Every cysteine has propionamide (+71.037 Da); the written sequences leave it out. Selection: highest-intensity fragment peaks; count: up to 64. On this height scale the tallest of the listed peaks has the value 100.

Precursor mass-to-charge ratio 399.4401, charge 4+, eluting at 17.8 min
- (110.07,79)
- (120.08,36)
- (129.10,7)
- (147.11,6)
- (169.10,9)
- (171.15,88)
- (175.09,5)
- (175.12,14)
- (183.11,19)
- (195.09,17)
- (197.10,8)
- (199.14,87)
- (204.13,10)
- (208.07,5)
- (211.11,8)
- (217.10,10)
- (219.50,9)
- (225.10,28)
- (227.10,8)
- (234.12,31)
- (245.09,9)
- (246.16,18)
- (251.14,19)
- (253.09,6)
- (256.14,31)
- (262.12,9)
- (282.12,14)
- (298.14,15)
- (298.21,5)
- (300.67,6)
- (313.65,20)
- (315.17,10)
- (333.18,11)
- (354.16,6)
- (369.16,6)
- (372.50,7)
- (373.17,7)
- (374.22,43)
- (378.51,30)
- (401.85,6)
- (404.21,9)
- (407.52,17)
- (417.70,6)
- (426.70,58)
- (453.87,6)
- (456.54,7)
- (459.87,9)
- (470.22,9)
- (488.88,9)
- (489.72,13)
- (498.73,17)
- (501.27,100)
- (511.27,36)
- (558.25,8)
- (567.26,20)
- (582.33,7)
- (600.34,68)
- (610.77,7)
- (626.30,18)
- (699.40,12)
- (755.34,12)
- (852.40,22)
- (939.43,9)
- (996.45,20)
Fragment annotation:
- y1, 175.12
- y2, 246.16
- y3, 374.22
- y4, 511.27
- y4++, 256.14
- y5, 626.30
- y5++, 313.65
- y6, 755.34
- y7, 852.40
- y7++, 426.70
- y8, 939.43
- y8++, 470.22
- y9, 996.45
- y9++, 498.73
- y10++, 567.26
- y10+++, 378.51
- y11++, 610.77
- y11+++, 407.52
- y12+++, 456.54
- y7-H2O++, 417.70
- y9-H2O++, 489.72
- y10-H2O++, 558.25
- b2-NH3, 211.11
- internal HG, 195.09
- internal SH-CO, 197.10
- internal SH, 225.10
- internal PE, 227.10
- internal NF-CO, 234.12
- internal DH, 253.09
- internal NF, 262.12
- internal SHG, 282.12
- H immonium, 110.07
- F immonium, 120.08
Potential peptides:
1) LNFSHGSPEDHQAR | 99%
Modifications: none
Elemental formula: C67H99N23O23
Matched intensity: 54%
Observed mass: 1593.731 Da
Likely also present: VVVPAEGK (2+), giving y1 147.11, b2 199.14, y2 204.13, b3 298.21, y3 333.18, y4 404.21, y5 501.27, y6 600.34, y7 699.40

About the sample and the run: Protease used: trypsin. The instrument in this experiment was Q Exactive.